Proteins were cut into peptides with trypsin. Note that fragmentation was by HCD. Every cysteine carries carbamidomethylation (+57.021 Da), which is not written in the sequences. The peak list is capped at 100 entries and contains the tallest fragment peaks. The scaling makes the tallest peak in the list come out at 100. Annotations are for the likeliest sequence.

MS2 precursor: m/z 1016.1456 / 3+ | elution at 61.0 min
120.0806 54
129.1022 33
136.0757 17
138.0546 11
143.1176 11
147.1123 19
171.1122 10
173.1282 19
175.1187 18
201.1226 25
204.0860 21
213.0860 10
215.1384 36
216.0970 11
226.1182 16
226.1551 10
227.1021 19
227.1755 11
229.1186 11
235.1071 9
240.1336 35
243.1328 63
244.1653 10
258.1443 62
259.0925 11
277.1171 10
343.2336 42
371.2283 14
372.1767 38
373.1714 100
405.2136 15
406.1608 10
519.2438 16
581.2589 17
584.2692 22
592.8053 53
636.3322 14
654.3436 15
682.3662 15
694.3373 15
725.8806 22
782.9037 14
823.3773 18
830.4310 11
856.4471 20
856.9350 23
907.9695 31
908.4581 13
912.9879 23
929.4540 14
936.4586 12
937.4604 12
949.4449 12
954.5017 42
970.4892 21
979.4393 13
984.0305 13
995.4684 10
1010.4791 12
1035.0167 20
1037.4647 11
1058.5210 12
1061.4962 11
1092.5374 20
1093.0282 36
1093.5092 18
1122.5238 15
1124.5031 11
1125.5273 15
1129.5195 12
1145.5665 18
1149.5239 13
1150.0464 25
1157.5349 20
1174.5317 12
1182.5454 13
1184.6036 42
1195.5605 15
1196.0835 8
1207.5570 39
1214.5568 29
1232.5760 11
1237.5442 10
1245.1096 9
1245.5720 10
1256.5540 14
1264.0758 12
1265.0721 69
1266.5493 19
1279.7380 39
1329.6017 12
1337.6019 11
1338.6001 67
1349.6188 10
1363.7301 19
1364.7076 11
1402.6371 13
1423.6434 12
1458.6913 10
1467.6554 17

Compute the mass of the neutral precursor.
3045.415 Da = 3 × (m/z − 1.00728).

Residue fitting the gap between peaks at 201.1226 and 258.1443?
That is a gap of 57.0217, so it matches glycine (G) (residue mass 57.0215).

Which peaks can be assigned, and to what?
120.0806 is immonium F, 173.1282 is a2+, 175.1187 is y1+, 201.1226 is b2+, 240.1336 is b3-H2O+, 258.1443 is b3+, 343.2336 is a4+, 371.2283 is b4+, 405.2136 is internal SGLF, 682.3662 is y13++, 725.8806 is y14++, 782.9037 is y15++, 856.4471 is y16++, 912.9879 is y17++, 937.4604 is y9-NH3+, 949.4449 is y26+++, 954.5017 is y9+, 970.4892 is y18++, 1010.4791 is precursor-NH3+++, 1035.0167 is y19++, 1092.5374 is y20++, 1150.0464 is y21++, 1207.5570 is y22++, 1256.5540 is y23-NH3++, 1265.0721 is y23++, 1329.6017 is y24-H2O++, 1338.6001 is y24++, 1363.7301 is y13+, 1423.6434 is y26++

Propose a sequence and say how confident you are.
ISGLFDDDDEDLFNSPSPKPSPSPNVTR
Match probability: 0.99
Runners-up: none